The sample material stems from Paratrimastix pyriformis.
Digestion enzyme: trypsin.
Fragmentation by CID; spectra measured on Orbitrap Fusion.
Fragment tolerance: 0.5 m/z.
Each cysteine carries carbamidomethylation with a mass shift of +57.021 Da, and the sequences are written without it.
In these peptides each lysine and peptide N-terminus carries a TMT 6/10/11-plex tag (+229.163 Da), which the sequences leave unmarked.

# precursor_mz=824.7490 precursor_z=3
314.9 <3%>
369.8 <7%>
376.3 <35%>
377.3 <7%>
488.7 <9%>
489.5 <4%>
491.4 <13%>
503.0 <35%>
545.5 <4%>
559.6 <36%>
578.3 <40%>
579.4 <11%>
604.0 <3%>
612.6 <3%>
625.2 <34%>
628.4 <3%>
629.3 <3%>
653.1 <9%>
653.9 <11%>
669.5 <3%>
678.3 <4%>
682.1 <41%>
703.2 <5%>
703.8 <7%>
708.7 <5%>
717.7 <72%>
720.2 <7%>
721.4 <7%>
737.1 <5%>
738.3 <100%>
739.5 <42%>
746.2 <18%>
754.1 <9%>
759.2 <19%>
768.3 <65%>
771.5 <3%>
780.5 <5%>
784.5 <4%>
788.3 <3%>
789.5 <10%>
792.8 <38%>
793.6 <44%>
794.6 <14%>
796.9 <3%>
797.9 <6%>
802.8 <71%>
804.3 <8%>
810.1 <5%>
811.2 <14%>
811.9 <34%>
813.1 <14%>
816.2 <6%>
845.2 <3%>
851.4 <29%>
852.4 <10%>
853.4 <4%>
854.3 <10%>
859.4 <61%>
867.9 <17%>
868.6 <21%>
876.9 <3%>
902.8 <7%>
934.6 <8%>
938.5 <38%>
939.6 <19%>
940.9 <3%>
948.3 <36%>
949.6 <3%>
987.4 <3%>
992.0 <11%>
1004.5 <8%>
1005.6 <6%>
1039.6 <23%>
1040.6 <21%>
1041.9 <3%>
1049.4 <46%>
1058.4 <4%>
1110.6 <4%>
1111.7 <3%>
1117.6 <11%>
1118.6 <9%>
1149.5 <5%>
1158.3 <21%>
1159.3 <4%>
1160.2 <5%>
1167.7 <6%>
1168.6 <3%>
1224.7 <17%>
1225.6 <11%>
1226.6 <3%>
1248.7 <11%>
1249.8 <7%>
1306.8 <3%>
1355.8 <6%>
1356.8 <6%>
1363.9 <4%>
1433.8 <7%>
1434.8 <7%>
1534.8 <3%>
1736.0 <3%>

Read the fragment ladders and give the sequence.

Precursor neutral mass is 2471.225 Da (m/z 824.7490, charge state 3+).

y series from the C-terminal end, starting value H2O + H+ (19.018):
y1 376.3: +357.3 = K(+229.16)
y2 491.4: +115.1 = D
y3 578.3: +86.9 = S
y4 738.3: +160.0 = C(+57.02)
y5 851.4: +113.1 = L/I
y6 938.5: +87.1 = S
y7 1039.6: +101.1 = T
y8 1110.6: +71.0 = A
y9 1167.7: +57.1 = G
y10 1224.7: +57.0 = G
y11 1355.8: +131.1 = M
Last y ion to MH+: 1116.4 = residues not identified by this step

Here is the b series, read from the N-terminus and starting from a proton (1.007):
b? 628.4: +627.4 = residues not identified by this step
b? 1004.5: +376.1 = residues not identified by this step
b? 1117.6: +113.1 = L/I
b? 1248.7: +131.1 = M
b? 1433.8: +185.1 = possibly A + N, or G + Q
b? 1534.8: +101.0 = T

Result: [gap 627.4][gap 376.1]LMGGATSLCSDK, incomplete where a mass is shown. L stands for leucine or isoleucine, which have the same mass.

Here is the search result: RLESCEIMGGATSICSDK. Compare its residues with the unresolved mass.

The gap of 627.4 is [+229.1629]-RLE, calculated 627.391.
The gap of 376.1 is SC[+57.0215]E, calculated 376.105.
Calculated mass 2471.222 Da; observed 2471.225 Da.

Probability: 0.99
Ion assignments:
- 314.9: b3++
- 369.8: y4++
- 376.3: y1
- 377.3: y1 M+1
- 491.4: y2
- 503.0: b6++
- 559.6: b7++
- 578.3: y3
- 579.4: y3 M+1
- 625.2: b8++
- 628.4: b3
- 653.1: b9++
- 678.3: y11++
- 682.1: b10++
- 717.7: b11++
- 738.3: y4
- 739.5: y4 M+1
- 759.2: b12-H2O++
- 768.3: b12++
- 811.2: b13++
- 851.4: y5
- 852.4: y5 M+1
- 859.4: b14-H2O++ or b14-NH3++
- 867.9: b14++
- 938.5: y6
- 939.6: y6 M+1
- 948.3: b15++
- 1004.5: b6
- 1005.6: b6 M+1
- 1039.6: y7
- 1049.4: b17++
- 1110.6: y8
- 1111.7: y8 M+1
- 1117.6: b7
- 1118.6: b7 M+1
- 1149.5: y9-H2O
- 1167.7: y9
- 1168.6: y9 M+1
- 1224.7: y10
- 1225.6: y10 M+1
- 1248.7: b8
- 1249.8: b8 M+1
- 1355.8: y11
- 1356.8: y11 M+1
- 1433.8: b11
- 1434.8: b11 M+1
- 1534.8: b12